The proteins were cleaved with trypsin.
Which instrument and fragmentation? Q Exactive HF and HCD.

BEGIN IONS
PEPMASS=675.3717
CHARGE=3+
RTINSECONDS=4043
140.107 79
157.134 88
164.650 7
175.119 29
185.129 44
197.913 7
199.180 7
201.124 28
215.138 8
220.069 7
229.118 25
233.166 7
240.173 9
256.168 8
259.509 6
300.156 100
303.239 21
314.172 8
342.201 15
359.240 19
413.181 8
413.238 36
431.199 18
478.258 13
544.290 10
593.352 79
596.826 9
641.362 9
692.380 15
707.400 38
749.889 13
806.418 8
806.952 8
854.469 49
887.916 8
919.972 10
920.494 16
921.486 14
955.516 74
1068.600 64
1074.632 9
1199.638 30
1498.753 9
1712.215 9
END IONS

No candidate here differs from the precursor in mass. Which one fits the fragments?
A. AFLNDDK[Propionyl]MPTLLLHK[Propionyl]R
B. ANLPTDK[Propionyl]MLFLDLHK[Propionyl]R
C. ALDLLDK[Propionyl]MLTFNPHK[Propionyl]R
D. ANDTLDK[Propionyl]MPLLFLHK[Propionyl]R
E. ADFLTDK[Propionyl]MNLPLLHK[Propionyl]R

The answer is C, ALDLLDK[Propionyl]MLTFNPHK[Propionyl]R. Matching the b and y ions to the spectrum gives 2 for A, 2 for B, 16 for C, 2 for D and 2 for E.

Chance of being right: 90%
Ions assigned:
* 157.134 = a2
* 175.119 = y1
* 185.129 = b2
* 201.124 = int LD-CO
* 215.138 = int LT
* 229.118 = int LD
* 300.156 = b3
* 342.201 = int LDL
* 359.240 = y2
* 413.238 = b4
* 431.199 = int DK[Propionyl]M
* 478.258 = y7²⁺
* 593.352 = y4
* 641.362 = b6
* 692.380 = y10²⁺
* 707.400 = y5
* 749.889 = y11²⁺
* 854.469 = y6
* 920.494 = y14²⁺
* 955.516 = y7
* 1068.600 = y8
* 1199.638 = y9